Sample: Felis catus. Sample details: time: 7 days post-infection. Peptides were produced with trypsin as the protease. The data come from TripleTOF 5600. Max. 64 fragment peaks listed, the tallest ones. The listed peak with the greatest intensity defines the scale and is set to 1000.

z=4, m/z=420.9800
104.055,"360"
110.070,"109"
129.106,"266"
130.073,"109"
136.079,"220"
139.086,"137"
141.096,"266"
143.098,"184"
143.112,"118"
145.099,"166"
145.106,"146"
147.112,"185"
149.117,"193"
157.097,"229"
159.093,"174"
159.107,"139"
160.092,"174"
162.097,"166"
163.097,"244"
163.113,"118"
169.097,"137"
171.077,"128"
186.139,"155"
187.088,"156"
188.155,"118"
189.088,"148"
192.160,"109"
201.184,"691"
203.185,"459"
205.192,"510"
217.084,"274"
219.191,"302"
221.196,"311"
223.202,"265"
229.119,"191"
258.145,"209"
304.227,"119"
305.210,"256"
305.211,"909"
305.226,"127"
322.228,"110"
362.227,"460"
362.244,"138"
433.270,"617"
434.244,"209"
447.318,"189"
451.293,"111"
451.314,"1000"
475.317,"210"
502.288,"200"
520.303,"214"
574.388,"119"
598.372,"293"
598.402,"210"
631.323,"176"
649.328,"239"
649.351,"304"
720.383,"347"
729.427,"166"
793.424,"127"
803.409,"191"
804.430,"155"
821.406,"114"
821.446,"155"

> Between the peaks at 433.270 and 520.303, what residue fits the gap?
Gap: 87.033 | Match: serine (S) | Residue mass: 87.032

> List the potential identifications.
(+304.21)-QSEATMMFK(+304.21)
Confidence in the match: 0.90

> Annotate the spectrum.
y1 +K(+304.21) (451.314), y3 +MF (729.427), b1 +(+304.21)-Q (433.270), b2 +S (520.303), b3 +E (649.351), b4 +A (720.383), b5 +T (821.446), b2-H2O (502.288), b3-H2O (631.323), b5-H2O (803.409), imm(M) (104.055), intact tag (305.211)

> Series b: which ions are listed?
b1, b2, b3, b4 and b5.

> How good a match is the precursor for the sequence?
The error is +4.3 ppm relative to the theoretical m/z of 420.9782.

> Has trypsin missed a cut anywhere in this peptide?
No.

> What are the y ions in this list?
y1 and y3.